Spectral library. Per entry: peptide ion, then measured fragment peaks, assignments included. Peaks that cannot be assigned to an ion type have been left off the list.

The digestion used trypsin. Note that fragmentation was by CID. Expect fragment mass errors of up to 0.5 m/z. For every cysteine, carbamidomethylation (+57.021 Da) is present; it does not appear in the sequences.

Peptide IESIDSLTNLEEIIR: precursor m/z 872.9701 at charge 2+
{530.19, 0.31} <y4>
{659.17, 0.42} <y5>
{740.34, 0.27} <b7-H2O>
{758.28, 0.22} <b7>
{863.64, 0.59} <prec-H2O^2+>
{886.44, 0.62} <y7>
{887.38, 0.19} <y7 isotope>
{987.56, 1.00} <y8>
{988.56, 0.36} <y8 isotope>
{1100.54, 0.37} <y9>
{1101.68, 0.29} <y9 isotope>
{1187.58, 0.55} <y10>
{1188.65, 0.25} <y10 isotope>
{1302.65, 0.78} <y11>
{1303.73, 0.27} <y11 isotope>
Assignment confidence: 99%